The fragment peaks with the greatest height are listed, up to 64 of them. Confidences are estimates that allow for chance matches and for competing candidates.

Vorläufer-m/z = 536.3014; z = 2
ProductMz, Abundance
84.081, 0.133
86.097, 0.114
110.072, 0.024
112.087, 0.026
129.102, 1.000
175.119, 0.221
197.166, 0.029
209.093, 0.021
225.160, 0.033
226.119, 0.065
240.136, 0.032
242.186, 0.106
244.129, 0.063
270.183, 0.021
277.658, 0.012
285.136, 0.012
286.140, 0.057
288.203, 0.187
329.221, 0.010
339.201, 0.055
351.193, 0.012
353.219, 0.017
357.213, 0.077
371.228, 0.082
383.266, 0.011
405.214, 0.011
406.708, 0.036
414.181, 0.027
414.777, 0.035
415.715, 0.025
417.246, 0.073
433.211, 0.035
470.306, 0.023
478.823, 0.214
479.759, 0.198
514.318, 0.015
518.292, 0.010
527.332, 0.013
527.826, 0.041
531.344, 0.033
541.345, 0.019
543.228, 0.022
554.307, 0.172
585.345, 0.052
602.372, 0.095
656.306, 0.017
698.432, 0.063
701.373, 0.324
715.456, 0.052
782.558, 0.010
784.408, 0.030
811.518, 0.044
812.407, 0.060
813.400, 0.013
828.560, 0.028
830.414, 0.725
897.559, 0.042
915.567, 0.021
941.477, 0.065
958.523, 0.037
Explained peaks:
175.12,y1
288.20,y2
417.25,y3
554.31,y4
277.66,y4^2
701.37,y5
351.19,y5^2
830.41,y6
415.72,y6^2
958.52,y7
479.76,y7^2
242.19,b2
371.23,b3
518.29,b4
784.41,b6
812.41,y6-H2O
813.40,y6-NH3
406.71,y6-H2O^2
941.48,y7-NH3
225.16,b2-NH3
353.22,b3-H2O
285.14,int FH
405.21,int KEF
84.08,immonium K-NH3
86.10,immonium L/I
110.07,immonium H
112.09,immonium R-NH3
Assignment: LKEFHELR
Confidence in the match: almost certain
Mods: none
Formula: C49H78N14O13
Monoisotopic mass: 1070.5873 Da
Bond coverage: 7 of 7
From protein: GYF domain-containing protein (SMACR_07280, A0A8S8ZI36)
Residues: 1005-1012
Observed mass: 1070.588 Da
Order taken from the database: none

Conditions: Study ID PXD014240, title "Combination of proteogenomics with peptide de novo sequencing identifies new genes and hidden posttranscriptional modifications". The sample was prepared from Sordaria macrospora. Recorded for this sample: strain: R19027 (wild type); genotype: wild type; genome: PRJNA391581; material: mycelium; time: 7 days; medium: BMM liquid medium; method: trypsin digestion, pH 8. The proteins were cleaved with trypsin.